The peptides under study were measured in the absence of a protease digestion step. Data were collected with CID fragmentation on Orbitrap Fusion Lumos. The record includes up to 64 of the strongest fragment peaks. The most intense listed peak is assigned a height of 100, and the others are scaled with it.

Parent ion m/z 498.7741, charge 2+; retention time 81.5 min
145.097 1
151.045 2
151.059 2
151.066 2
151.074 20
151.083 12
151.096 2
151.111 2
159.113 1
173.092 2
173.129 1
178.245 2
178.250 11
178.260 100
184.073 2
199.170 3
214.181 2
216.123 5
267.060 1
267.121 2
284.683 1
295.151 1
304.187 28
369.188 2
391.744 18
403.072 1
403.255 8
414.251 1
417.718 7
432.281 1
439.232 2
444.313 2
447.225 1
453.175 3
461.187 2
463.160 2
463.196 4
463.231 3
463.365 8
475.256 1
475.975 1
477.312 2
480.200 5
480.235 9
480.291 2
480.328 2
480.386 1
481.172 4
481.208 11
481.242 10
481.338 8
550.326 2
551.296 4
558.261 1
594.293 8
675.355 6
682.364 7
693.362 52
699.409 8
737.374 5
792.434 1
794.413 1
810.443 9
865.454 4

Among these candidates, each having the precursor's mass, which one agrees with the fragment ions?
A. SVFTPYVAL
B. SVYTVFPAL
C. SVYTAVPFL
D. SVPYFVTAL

Chosen: D (SVPYFVTAL).

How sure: 0.99
What each peak is: 159.113: a2; 304.187: y3; 403.255: y4; 447.225: b4; 550.326: y5; 594.293: b5; 675.355: b6-H2O; 693.362: b6; 792.434: y7-H2O; 794.413: b7; 810.443: y7; 865.454: b8